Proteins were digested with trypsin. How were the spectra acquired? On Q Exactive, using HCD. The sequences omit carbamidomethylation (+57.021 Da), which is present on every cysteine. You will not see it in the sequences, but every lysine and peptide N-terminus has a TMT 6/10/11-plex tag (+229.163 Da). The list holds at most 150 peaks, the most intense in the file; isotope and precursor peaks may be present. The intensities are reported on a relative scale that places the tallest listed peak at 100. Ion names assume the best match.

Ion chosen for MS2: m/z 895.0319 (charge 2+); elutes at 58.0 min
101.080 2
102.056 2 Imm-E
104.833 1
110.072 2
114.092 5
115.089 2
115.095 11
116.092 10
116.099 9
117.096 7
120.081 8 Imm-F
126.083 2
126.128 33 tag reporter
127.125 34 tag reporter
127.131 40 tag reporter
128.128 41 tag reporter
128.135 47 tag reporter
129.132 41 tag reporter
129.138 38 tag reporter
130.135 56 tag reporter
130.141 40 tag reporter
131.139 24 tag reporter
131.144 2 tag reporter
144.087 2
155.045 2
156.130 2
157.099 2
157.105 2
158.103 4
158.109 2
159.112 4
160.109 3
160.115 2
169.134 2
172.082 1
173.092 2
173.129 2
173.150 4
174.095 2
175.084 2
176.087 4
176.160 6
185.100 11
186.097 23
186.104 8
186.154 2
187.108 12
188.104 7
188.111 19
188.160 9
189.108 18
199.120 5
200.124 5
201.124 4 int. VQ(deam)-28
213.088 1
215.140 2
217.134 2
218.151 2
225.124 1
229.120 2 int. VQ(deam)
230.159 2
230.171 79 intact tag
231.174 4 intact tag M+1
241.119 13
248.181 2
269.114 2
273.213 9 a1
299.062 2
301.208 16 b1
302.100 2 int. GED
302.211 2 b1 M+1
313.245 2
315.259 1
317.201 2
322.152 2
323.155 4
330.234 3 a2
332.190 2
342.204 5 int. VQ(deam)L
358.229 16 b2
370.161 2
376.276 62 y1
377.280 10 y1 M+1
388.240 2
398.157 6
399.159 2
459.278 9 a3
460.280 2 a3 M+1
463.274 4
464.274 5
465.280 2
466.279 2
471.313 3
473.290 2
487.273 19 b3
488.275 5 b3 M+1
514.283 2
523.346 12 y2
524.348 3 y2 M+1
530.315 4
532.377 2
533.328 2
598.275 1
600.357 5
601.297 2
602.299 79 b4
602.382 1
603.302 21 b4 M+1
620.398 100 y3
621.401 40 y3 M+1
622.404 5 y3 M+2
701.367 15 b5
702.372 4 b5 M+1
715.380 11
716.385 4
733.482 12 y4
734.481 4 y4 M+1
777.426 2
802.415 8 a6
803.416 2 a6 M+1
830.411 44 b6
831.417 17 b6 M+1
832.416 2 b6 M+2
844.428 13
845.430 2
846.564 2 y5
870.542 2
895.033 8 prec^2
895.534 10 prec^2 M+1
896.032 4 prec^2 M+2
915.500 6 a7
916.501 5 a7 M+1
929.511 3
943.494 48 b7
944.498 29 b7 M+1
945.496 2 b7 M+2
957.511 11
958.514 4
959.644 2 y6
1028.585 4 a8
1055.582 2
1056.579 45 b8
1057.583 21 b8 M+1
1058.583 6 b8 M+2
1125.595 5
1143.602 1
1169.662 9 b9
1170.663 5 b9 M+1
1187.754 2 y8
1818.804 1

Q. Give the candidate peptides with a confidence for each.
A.
1) AGEDVQ(deam)LLIPFK | 99%

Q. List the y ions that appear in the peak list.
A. y1, y2, y3, y4, y5, y6 and y8.

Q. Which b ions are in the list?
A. b1, b2, b3, b4, b5, b6, b7, b8 and b9.